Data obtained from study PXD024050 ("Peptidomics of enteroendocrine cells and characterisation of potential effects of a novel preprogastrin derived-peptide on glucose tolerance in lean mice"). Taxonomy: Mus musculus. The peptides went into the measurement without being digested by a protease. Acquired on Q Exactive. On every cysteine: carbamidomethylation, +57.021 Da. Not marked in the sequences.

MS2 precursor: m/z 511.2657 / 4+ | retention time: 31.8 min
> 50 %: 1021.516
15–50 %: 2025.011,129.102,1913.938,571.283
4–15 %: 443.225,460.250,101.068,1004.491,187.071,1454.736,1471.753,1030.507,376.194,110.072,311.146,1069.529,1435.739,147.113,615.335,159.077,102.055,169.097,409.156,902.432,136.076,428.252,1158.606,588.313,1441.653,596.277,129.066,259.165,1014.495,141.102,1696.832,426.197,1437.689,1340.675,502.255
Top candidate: KGEGAQNQAKKGEGAQNQAK - very high, 99%
Calculated monoisotopic mass: 2041.0301 Da | Precursor mass error: +1.8 ppm | Protein match: Ribosome-binding protein 1 (Rrbp1, Q99PL5) | Neutral mass: 2041.034 Da | Order not fixed by the main ion series: G2-A5, N7-Q8, A9-K11, G12-A15, Q18-A19
Peaks accounted for:
102.055 E immonium
129.102 y1-H2O
147.113 y1
169.097 b2-NH3
426.197 b5-NH3
443.225 b5
460.250 y4
571.283 b6
588.313 y5
615.335 y12(2+)
902.432 y9
1021.516 parent(2+)
1340.675 y13-NH3
1437.689 b15-NH3
1454.736 b15
1471.753 y14
1696.832 b17
1913.938 y19